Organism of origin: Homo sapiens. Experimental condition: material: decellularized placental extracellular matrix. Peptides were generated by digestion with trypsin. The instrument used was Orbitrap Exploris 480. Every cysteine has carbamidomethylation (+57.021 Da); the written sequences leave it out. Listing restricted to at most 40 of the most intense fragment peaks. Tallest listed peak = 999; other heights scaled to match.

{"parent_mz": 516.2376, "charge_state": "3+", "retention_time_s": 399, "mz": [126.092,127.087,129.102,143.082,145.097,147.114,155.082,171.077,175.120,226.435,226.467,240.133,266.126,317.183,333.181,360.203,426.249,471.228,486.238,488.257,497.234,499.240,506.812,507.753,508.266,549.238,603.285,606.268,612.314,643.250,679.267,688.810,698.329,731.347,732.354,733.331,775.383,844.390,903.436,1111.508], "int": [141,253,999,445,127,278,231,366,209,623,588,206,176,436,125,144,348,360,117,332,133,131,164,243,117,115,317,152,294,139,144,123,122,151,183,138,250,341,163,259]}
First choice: GP(ox)AGHP(ox)GPP(ox)GADGAQGR
How sure: moderate, 70%
Measured neutral mass: 1545.691 Da
Peak assignments:
m/z 175.120: y1+
m/z 360.203: y3+
m/z 488.257: y5+
m/z 603.285: y6+
m/z 731.347: y8+
m/z 844.390: y9+
m/z 471.228: y10++
m/z 1111.508: y12+
m/z 688.810: y15++
m/z 497.234: y16+++
m/z 171.077: b2+
m/z 549.238: b6+
m/z 606.268: b7+
m/z 143.082: a2+
m/z 266.126: internal-AGH